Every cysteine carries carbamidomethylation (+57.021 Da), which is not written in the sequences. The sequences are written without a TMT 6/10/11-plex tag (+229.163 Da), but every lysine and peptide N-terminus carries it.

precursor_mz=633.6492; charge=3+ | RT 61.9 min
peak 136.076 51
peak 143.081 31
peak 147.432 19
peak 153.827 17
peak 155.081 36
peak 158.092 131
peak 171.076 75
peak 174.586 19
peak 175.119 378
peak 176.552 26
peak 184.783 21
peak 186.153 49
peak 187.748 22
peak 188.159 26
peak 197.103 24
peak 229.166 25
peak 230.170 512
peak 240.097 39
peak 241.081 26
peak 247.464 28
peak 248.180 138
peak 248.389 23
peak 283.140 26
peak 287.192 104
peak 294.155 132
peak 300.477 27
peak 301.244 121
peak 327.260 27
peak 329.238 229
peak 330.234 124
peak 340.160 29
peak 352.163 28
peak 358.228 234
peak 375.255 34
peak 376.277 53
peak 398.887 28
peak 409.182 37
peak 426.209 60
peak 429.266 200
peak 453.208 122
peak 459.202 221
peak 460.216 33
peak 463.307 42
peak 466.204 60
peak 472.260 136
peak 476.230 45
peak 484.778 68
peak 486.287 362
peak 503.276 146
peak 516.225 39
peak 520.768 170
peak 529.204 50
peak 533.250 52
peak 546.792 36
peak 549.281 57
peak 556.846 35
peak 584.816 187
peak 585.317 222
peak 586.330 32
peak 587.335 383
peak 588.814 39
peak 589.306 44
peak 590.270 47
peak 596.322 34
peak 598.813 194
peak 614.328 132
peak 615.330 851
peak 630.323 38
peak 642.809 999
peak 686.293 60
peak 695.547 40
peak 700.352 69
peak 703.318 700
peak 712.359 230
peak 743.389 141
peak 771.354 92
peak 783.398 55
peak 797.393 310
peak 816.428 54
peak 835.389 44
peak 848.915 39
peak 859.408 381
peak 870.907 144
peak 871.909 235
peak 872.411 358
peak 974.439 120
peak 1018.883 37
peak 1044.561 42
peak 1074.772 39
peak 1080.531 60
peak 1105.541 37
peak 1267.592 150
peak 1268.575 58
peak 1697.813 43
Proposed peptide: GAAGEPGRDGVP(ox)GGP(ox)GMR
How sure: 0.70
Alternative assignments: other (0.30)
Neutral mass: 1897.926 Da
Peak labels: 143.081 [int(AA)] | 155.081 [int(PG)] | 158.092 [y1-NH3+] | 171.076 [int(P(ox)G)] | 175.119 [y1+] | 230.170 [intact tag] | 287.192 [b1+] | 330.234 [a2+] | 352.163 [y7++] | 358.228 [b2+] | 426.209 [int(PGRD)] | 429.266 [b3+] | 459.202 [y4-NH3+] | 476.230 [y4+] | 486.287 [b4+] | 516.225 [y5-NH3+] | 520.768 [b9++] | 529.204 [int(P(ox)GGP(ox)GM)] | 533.250 [y5+] | 549.281 [b10++] | 587.335 [a5+] | 590.270 [y6+] | 598.813 [b11++] | 615.330 [b5+] | 642.809 [y13++] | 686.293 [y7-NH3+] | 703.318 [y7+] | 712.359 [b14++] | 771.354 [y16++] | 797.393 [b16++] | 859.408 [y9+] | 974.439 [y10+] | 1080.531 [b10-NH3+] | 1267.592 [y13-NH3+]

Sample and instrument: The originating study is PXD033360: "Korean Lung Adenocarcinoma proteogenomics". organism=Homo sapiens. Experimental condition: material: lung tissue; clinical group: never-smoker lung adenocarcinoma without EGFR or ALK alteration; extract: tryptic peptides, high-pH reversed-phase fraction, global proteome; fraction: 12. Digestion enzyme: trypsin. Instrument: Q Exactive (fragmentation by HCD).